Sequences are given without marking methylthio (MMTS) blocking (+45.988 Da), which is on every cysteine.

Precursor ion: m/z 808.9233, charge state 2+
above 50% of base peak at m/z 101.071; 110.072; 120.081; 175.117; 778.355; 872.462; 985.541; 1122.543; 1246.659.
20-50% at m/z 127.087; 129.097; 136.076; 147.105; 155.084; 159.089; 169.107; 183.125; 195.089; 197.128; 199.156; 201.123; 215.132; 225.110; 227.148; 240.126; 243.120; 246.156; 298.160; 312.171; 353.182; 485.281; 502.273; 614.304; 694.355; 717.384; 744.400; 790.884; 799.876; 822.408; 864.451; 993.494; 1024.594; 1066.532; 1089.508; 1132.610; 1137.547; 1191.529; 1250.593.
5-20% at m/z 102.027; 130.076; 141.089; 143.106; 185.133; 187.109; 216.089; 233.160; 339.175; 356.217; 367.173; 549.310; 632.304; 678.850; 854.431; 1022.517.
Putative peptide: ELQNFIQELQQAR 99%
Chemical formula: C70H113N21O23 | Backbone bonds with an ion: 8 of 12 | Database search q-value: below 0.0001
Marked peaks: 985.541 -> y8, 872.462 -> y7, 101.071 -> immonium Q, 175.117 -> y1, 1246.659 -> y10, 120.081 -> immonium F, 1132.610 -> y9, 744.400 -> y6, 502.273 -> y4, 246.156 -> y2, 353.182 -> b3-H2O, 678.850 -> y11-H2O++, 632.304 -> b5

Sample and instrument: Species: Gallus gallus. The sample: strain: specific-pathogen-free White Leghorn; material: spleen; time: 4 days post-infection. Protease for the digest: trypsin. Spectra were acquired on Q Exactive.